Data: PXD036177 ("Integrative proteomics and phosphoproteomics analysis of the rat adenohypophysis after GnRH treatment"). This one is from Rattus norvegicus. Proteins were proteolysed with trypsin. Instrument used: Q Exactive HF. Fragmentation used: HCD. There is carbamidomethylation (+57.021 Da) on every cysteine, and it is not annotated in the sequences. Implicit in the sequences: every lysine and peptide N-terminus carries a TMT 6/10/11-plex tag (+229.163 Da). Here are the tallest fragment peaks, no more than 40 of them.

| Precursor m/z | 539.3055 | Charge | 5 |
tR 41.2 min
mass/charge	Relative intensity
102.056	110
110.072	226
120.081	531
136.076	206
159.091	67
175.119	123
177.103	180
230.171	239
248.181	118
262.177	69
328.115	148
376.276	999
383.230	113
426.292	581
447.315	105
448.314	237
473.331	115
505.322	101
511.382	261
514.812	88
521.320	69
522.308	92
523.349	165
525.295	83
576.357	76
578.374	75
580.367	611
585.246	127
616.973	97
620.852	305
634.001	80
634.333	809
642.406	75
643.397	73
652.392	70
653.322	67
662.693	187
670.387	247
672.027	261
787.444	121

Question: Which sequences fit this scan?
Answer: DKGPATPDVPHPDDLVGFK
How sure: firm, 99%

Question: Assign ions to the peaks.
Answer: 376.276 is y(1), 523.349 is y(2), 262.177 is y(2)++, 580.367 is y(3), 514.812 is b(6)++, 620.852 is b(8)++, 670.387 is b(9)++, 787.444 is b(11)++, 525.295 is b(11)+++, 634.333 is b(14)+++, 672.027 is b(15)+++, 328.115 is internal PDD, 110.072 is imm H, 120.081 is imm F, 230.171 is whole tag

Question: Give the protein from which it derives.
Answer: SKI2 subunit of superkiller complex (Skic2, A0ABK0KVJ4), residues 885 to 903 (not unique: other genes encoding it, 1).